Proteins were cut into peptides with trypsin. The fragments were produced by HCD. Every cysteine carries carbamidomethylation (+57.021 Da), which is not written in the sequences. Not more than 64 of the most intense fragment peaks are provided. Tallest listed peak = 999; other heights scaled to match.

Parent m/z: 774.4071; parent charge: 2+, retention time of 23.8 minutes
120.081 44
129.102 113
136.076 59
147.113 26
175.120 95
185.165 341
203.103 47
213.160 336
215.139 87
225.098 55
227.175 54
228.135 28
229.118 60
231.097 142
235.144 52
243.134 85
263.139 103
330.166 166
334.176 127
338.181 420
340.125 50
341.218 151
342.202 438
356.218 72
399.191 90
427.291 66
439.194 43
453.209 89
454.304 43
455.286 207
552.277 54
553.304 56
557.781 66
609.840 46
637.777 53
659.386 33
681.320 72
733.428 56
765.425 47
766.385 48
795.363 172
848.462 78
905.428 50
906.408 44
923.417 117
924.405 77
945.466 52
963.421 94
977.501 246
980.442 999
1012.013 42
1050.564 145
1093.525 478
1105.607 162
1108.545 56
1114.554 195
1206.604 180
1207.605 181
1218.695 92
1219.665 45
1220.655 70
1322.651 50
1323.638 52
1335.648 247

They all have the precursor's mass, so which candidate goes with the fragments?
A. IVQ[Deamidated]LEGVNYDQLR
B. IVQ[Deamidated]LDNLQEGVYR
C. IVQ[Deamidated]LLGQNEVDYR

It's C: IVQ[Deamidated]LLGQNEVDYR.

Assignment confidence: 0.99
Fragment assignments: 136.076 Imm-Y; 175.120 y1; 185.165 a2; 213.160 b2; 215.139 int Q[Deamidated]L-CO; 227.175 int LL; 229.118 int VQ[Deamidated]; 243.134 int Q[Deamidated]L; 338.181 y2; 342.202 b3; 356.218 int Q[Deamidated]LL; 427.291 a4; 453.209 y3; 455.286 b4; 552.277 y4; 681.320 y5; 795.363 y6; 923.417 y7; 963.421 y8-NH3; 980.442 y8; 1093.525 y9; 1206.604 y10; 1207.605 y10 isotope; 1335.648 y11